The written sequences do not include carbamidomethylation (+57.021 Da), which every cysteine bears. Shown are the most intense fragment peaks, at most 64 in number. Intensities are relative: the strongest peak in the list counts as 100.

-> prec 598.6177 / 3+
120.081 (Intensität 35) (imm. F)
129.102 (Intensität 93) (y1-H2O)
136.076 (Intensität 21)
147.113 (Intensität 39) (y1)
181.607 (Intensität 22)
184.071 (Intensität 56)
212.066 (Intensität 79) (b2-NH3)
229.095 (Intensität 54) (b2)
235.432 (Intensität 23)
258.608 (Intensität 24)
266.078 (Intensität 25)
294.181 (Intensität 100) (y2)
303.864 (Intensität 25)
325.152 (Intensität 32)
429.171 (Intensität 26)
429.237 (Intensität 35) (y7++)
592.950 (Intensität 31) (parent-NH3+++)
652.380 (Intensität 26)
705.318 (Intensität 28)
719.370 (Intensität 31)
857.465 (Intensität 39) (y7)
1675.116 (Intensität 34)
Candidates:
  NNAGNSTMFHQNAIFK | fairly high
Modified residues: none
Theoretical neutral mass: 1792.8315 Da
Precursor error: -0.1 ppm
Bonds covered: 4 of 15
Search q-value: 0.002
Protein match: Stress-activated map kinase-interacting protein 1 (LOC113494528, A0A7E5VK86)
Measured neutral mass: 1792.831 Da

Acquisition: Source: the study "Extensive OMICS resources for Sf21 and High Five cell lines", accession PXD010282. Organisms in this study: Spodoptera frugiperda and Trichoplusia ni. Conditions of this sample: strain: High Five; material: cells; extract: tryptic peptides, high pH reversed-phase prefractionated; method: MaxQuant Andromeda peak list, HCD FTMS. enzyme=trypsin. Note that fragments of known charge are reported as if singly charged.